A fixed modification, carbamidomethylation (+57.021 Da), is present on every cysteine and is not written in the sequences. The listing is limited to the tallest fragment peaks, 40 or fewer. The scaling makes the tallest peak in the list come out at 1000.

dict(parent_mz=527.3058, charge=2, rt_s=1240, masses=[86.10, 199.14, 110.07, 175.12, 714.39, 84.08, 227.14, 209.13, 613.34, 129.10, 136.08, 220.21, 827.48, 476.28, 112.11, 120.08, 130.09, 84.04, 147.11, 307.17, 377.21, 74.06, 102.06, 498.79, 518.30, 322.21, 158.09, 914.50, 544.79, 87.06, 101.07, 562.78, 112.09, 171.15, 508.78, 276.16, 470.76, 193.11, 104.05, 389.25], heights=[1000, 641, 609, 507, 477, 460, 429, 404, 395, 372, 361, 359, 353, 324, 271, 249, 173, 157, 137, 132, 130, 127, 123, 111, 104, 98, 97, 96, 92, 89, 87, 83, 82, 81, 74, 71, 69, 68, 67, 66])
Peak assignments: 175.12 is y1 +R; 276.16 is y2 +T; 389.25 is y3 +L; 476.28 is y4 +S; 613.34 is y5 +H; 307.17 is y5++; 714.39 is y6 +T; 827.48 is y7 +L; 914.50 is y8 +S; 227.14 is b2 +[Delta:H(2)C(2)]-IS; 158.09 is y1-NH3; 209.13 is b2-H2O; 322.21 is b3-H2O; 112.11 is a1; 199.14 is a2; 518.30 is prec-H2O++; 74.06 is immonium T; 86.10 is immonium L/I; 110.07 is immonium H; 112.09 is immonium R-NH3
Candidate sequences:
  [Delta:H(2)C(2)]-ISLTHSLTR (prob. 0.85)
Calculated monoisotopic mass: 1052.5978 Da
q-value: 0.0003
Organism: Bos taurus
Observed mass: 1052.597 Da

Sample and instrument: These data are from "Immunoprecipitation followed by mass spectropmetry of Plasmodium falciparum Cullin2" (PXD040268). Taxonomy: Plasmodium falciparum 3D7. Experimental condition: material: asexual blood-stage parasites (saponin-isolated); genotype: PfCullin-2-cDDHA knock-in (HA-tagged); treatment: bait PfCullin-2-HA; extract: anti-HA immunoprecipitate. Proteins were subjected to digestion with trypsin. Peptides were fragmented with HCD and the spectra were recorded on Q Exactive HF.